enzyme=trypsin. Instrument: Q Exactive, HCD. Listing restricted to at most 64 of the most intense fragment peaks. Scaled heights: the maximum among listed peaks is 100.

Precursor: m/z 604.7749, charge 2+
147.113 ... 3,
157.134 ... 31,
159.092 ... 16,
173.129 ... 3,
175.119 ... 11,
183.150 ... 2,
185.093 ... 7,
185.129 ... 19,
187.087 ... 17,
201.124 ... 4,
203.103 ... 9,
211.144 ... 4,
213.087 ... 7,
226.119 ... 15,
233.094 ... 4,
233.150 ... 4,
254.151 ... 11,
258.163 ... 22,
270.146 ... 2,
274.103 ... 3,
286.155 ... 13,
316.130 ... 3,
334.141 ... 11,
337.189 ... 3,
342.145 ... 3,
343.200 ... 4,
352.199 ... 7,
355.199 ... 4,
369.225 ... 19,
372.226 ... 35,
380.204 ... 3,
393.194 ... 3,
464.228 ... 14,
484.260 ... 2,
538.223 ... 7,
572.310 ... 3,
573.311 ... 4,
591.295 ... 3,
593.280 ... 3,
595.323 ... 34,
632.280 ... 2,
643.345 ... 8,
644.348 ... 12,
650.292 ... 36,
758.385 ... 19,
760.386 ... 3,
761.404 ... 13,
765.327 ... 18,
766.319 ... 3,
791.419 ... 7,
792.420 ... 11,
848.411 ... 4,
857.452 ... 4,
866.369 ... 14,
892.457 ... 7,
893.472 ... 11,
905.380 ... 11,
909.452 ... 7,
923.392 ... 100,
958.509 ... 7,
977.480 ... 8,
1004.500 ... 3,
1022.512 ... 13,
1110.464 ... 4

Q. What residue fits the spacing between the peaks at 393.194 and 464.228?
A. The two peaks differ by 71.034; this matches alanine (A), residue mass 71.037.

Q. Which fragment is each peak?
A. {"y1": 175.119, "y3": 393.194, "y4": 464.228, "y5": 593.280, "y6": 650.292, "y7": 765.327, "y8": 866.369, "y9": 923.392, "b2": 286.155, "y6-18": 632.280, "y9-18": 905.380, "a2": 258.163, "internal-GTD": 274.103, "imm(W)": 159.092}

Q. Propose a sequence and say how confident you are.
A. VWGTDGEAMSR, near certain, 99%

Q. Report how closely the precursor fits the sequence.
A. The theoretical value, m/z 604.7719, yields a relative error of +5.0 ppm.

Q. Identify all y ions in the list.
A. y1, y3, y4, y5, y6, y7, y8 and y9.

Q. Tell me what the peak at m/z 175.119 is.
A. The peak at m/z 175.119 is y1: the last residue (R), charge 1+.

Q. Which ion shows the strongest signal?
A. The annotation at m/z 923.392 is y9, which stands for the last 9 residues (GTDGEAMSR), charge 1+.